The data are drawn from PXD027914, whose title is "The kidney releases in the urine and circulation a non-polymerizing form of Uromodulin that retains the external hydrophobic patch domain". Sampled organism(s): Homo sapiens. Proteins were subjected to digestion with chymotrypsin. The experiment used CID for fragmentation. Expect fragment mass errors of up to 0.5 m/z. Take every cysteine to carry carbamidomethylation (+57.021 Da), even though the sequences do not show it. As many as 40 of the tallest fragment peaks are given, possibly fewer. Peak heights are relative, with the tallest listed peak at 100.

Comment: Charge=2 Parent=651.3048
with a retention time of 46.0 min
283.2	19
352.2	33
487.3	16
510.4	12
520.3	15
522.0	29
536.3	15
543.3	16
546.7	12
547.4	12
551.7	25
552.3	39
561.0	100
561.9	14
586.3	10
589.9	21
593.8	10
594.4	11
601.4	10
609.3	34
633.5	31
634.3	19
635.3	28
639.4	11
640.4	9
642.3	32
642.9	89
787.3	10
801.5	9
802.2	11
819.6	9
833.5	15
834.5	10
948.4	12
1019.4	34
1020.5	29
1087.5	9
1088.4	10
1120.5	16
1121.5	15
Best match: TLEREGFN(deam)ATY
Posterior probability: 90%
Precursor mass error: +1.2 ppm; Share of listed intensity explained: 31%; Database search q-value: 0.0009; Source protein: Cubilin (CUBN, O60494); Protein's organism: Homo sapiens; Neutral mass: 1300.595 Da
Peak labels: 561.0 [b10++] | 1019.4 [b9] | 642.3 [parent-H2O++] | 283.2 [y2] | 1120.5 [b10] | 833.5 [b7] | 948.4 [b8] | 510.4 [b9++] | 802.2 [y7] | 834.5 [b7 13C] | 1087.5 [y9]